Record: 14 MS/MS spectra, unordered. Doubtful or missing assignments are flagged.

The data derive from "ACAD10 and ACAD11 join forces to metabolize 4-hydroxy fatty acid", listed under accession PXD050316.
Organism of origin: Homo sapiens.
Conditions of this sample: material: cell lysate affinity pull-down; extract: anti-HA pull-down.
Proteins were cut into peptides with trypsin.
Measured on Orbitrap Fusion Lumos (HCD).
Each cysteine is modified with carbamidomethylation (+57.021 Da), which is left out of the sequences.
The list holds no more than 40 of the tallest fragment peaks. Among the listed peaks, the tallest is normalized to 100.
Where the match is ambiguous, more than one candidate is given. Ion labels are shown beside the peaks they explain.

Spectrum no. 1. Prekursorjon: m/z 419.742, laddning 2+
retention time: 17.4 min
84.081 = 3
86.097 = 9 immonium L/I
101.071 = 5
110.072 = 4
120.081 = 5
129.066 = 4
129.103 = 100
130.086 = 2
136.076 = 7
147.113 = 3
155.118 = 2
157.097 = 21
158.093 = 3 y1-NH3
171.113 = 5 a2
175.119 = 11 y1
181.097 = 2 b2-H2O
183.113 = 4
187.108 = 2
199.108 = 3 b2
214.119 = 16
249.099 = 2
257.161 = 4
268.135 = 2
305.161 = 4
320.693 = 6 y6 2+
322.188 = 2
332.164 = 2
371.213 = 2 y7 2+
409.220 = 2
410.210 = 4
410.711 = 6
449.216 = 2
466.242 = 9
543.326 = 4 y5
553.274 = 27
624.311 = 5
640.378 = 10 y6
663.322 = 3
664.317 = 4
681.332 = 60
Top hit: PTPGLTPR
Confidence in the match: likely
Also possible: none

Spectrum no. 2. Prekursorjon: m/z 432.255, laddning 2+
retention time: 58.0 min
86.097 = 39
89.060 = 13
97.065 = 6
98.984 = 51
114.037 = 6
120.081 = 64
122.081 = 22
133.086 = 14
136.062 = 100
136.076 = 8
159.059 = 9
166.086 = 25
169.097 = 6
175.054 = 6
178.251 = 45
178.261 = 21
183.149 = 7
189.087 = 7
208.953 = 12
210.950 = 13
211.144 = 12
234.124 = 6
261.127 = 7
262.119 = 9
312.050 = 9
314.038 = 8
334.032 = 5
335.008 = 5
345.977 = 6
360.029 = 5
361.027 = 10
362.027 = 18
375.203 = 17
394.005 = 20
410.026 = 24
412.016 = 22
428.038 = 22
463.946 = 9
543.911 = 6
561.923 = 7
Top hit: no reliable match

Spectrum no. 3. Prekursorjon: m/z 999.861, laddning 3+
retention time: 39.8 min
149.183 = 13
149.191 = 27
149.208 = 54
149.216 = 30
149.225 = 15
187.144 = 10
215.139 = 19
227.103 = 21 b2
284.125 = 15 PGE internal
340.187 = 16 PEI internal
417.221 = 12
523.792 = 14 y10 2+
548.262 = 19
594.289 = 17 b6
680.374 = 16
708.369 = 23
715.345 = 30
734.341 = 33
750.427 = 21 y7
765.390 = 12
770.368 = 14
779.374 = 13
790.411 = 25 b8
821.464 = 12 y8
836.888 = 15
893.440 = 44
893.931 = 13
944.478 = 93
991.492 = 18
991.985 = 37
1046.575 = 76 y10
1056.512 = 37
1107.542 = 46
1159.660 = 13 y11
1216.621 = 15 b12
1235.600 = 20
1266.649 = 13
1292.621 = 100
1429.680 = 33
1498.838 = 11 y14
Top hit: PEPAAQPVPESLPGEPEILPQAPANAHLK
Confidence in the match: very likely
Also possible: none
Modifications: none
Molecular formula: C135H213N35O42
Order not shown by the fragments: P1-E2, P3-Q6, P7-V8, P9-L12, P13-E15, P16-I18, P20-Q21, P23-K29

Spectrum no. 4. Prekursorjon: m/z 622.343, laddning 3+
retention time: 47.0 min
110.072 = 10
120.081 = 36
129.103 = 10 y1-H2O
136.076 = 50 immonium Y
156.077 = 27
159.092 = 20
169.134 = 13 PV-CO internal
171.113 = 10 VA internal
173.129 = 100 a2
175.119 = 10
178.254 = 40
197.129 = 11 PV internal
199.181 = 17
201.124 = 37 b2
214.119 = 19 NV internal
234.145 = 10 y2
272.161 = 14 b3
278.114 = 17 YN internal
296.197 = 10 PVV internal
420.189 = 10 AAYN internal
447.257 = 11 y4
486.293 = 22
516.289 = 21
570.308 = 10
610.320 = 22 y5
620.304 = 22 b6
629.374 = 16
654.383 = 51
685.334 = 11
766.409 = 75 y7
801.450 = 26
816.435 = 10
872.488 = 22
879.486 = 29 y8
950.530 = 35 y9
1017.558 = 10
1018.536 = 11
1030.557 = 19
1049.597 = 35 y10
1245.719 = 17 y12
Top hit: SIAAYNPVVALGVYNVSK
Confidence in the match: near certain
Also possible: none
Modifications: none
Molecular formula: C86H137N21O25
Order not shown by the fragments: S1-I2, A4-N6, P7-V8, G12-V13, N15-V16, S17-K18

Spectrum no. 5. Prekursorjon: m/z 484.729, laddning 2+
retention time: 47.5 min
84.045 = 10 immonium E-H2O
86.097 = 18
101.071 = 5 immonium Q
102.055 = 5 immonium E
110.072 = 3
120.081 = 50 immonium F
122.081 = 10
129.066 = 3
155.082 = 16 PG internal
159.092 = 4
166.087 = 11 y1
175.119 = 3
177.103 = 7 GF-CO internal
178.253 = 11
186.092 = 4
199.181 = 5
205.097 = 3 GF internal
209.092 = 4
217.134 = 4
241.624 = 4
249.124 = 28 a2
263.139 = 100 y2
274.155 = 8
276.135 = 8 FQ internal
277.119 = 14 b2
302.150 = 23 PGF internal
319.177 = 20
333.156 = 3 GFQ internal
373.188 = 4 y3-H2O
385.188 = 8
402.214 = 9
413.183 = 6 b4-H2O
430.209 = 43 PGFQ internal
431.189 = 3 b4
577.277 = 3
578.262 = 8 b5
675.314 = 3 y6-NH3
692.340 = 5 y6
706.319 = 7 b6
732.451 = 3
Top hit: FEPGFQPF
Confidence in the match: near certain
Also possible: none
Modifications: none
Molecular formula: C49H61N9O12
Order not shown by the fragments: F1-E2, P3-G4

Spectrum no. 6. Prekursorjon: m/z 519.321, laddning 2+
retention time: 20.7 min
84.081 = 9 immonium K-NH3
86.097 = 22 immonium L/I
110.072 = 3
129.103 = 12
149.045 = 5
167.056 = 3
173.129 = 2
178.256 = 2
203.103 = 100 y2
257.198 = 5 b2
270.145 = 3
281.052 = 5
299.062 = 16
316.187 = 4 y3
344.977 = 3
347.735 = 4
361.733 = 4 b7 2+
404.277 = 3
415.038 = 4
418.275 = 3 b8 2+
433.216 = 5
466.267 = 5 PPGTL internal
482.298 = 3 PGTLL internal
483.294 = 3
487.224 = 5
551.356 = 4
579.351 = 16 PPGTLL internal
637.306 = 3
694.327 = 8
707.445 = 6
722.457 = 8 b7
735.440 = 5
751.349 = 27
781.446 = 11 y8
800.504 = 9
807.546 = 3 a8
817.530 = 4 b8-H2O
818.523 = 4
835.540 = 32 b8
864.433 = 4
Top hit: KKPPGTLLPS
Confidence in the match: toss-up
Also possible: none

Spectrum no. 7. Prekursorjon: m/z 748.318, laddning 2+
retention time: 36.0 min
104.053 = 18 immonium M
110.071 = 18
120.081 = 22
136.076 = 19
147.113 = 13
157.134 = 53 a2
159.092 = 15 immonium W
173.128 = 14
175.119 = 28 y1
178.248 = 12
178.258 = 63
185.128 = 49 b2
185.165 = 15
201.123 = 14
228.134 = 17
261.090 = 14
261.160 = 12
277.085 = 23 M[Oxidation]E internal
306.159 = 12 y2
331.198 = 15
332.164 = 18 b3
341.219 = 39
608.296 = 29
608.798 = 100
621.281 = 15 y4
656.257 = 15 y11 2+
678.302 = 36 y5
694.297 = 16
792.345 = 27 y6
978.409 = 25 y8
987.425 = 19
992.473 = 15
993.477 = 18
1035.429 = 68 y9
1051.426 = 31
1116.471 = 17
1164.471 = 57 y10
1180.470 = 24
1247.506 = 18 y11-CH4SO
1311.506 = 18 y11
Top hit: ALM[Oxidation]EGGENGPW[Dioxidation]MR
Confidence in the match: likely
Also possible: ALM[Oxidation]EGGENGPWM[Dioxidation]R [long shot]
These differ only in where the modification sits.

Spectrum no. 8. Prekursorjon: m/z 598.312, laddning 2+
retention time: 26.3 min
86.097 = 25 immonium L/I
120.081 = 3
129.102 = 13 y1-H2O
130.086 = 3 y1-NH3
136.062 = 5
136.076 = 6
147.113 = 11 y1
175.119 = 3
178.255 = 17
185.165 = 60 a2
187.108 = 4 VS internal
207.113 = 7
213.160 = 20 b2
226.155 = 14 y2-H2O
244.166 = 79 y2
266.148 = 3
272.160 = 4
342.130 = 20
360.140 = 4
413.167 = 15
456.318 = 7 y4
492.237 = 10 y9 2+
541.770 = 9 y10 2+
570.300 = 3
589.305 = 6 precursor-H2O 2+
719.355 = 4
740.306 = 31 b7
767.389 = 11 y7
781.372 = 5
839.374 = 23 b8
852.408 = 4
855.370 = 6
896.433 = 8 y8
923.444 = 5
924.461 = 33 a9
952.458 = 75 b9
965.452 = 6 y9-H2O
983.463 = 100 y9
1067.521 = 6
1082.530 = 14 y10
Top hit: LVSESSDVLPK + a sodium ion in place of a proton (+21.982 Da) (site open)
Confidence in the match: very likely
Also possible: none

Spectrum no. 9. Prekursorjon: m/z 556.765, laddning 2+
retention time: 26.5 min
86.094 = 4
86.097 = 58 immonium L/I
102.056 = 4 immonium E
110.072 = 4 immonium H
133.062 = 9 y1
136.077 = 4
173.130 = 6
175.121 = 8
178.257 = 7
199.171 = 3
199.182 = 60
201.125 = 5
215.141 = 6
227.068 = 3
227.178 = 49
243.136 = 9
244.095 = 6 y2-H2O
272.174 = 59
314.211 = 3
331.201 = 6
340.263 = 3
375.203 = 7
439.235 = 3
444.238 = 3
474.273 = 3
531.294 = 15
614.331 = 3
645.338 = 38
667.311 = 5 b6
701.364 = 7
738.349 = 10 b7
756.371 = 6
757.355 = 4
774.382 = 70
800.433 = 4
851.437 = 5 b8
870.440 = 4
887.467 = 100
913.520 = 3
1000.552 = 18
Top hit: HSEALEALEN
Confidence in the match: toss-up
Also possible: none

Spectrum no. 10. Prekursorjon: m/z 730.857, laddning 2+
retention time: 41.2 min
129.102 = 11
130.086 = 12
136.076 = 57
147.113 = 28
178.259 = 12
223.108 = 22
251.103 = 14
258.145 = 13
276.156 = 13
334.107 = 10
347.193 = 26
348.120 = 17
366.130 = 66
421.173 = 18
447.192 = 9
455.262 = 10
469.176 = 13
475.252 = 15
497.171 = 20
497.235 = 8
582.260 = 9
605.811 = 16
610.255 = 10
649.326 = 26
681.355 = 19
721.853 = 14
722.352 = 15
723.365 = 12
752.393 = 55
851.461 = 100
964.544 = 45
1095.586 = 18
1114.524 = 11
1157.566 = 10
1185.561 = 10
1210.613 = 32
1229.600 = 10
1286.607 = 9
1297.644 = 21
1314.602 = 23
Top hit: unknown

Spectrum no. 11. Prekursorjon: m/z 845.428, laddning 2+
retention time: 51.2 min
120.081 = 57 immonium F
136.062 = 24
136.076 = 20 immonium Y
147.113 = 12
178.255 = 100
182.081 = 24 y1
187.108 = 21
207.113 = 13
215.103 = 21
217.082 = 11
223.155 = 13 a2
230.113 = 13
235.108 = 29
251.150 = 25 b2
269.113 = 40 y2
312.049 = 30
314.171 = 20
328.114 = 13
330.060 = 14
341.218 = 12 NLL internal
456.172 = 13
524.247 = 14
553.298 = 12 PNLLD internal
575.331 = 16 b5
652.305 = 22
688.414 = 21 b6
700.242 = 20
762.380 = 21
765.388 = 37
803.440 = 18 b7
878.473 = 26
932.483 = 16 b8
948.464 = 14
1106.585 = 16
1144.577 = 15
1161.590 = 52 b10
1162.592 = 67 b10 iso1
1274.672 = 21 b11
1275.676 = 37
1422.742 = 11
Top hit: HLPNLLDETQIFSY
Confidence in the match: near certain
Also possible: none
Modifications: none
Molecular formula: C78H116N18O24
Order not shown by the fragments: H1-L2, P3-L5, T9-Q10

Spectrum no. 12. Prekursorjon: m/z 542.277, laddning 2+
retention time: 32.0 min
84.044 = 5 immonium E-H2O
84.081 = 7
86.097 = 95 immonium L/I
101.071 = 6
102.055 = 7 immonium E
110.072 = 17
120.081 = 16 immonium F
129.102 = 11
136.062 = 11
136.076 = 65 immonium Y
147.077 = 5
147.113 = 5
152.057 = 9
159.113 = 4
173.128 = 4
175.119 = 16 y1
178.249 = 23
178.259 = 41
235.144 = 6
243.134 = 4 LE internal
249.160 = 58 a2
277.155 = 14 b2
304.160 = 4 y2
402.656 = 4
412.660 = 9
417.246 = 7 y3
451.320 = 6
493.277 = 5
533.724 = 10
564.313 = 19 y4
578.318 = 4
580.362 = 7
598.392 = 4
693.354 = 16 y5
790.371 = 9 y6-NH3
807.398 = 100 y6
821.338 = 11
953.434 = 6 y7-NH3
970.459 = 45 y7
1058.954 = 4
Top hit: IYNEFLER
Confidence in the match: near certain
Also possible: none
Modifications: none
Molecular formula: C50H74N12O15
Order not shown by the fragments: none

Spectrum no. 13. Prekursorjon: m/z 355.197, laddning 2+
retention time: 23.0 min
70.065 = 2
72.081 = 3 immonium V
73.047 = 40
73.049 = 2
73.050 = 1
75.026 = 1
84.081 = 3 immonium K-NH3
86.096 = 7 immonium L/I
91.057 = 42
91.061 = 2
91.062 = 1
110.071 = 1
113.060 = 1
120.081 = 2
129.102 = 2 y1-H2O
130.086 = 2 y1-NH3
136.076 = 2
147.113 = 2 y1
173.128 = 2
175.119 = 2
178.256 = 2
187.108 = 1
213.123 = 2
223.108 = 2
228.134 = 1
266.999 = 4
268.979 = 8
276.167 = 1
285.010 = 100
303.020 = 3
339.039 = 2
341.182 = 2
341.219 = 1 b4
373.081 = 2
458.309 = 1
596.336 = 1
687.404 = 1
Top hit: GLAVEAK with a sodium ion in place of a proton (+21.982 Da) (unlocalised)
Confidence in the match: long shot
Also possible: none

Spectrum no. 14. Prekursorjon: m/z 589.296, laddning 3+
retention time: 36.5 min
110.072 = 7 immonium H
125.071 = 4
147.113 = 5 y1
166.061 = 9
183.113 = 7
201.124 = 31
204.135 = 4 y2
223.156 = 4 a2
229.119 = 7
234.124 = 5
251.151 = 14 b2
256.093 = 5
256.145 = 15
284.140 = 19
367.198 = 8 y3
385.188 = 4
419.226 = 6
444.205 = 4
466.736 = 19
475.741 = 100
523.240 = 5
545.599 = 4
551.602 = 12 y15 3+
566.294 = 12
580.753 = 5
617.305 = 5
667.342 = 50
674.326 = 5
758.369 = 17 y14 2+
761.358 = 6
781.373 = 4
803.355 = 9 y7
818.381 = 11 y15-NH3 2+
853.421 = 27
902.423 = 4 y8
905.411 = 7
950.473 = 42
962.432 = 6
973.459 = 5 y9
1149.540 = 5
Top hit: IHSVDLQAVGLEDYGK and a sodium ion in place of a proton (+21.982 Da), position not fixed by the fragments
Confidence in the match: toss-up
Also possible: none